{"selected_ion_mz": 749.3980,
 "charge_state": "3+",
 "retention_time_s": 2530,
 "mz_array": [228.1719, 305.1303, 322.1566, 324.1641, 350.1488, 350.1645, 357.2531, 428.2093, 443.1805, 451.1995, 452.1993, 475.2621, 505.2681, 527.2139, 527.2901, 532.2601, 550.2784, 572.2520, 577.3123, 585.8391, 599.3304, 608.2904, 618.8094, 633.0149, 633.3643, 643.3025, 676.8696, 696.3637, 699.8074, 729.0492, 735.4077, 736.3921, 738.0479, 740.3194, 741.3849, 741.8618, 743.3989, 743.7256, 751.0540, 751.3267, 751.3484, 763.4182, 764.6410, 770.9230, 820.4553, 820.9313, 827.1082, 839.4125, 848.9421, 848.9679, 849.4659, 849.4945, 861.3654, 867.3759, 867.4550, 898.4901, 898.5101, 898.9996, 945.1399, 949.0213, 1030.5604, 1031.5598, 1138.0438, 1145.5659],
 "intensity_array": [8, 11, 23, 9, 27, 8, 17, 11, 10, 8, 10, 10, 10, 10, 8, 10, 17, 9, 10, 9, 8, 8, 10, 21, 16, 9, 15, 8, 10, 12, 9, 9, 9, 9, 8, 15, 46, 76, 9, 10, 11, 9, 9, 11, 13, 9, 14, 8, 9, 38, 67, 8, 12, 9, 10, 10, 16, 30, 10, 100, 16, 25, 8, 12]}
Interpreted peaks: 357.2531 is y(3), 735.4077 is y(13)²⁺, 770.9230 is y(14)²⁺, 820.4553 is y(15)²⁺, 848.9679 is y(16)²⁺, 898.4901 is y(17)²⁺, 949.0213 is y(18)²⁺, 1030.5604 is y(19)²⁺, 350.1488 is b(2), 451.1995 is b(3), 532.2601 is b(4)-H2O, 322.1566 is a(2), 743.3989 is p-H2O³⁺, 743.7256 is p-NH3³⁺, 849.4659 is y(16)²⁺ isotope
Best candidate: WYTVGVAGNAIKKEEQDPLK (very likely, 90%)
Elemental formula: C102H160N26O31
Theoretical neutral mass: 2245.1743 Da
Error: -0.9 ppm
From protein: Lipocalin 2 (LCN2, E1B6Z6)
Residues: 68-87

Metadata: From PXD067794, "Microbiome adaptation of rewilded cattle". Sample origin: Bos taurus. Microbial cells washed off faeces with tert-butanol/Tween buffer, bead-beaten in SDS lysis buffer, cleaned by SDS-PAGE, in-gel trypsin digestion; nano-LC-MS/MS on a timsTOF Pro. The sample: material: feces; setting: rewilded free-ranging herd, forest and coastal foraging; extract: microbial cell protein, in-gel tryptic digest. The digestion used trypsin. Which instrument? timsTOF Pro.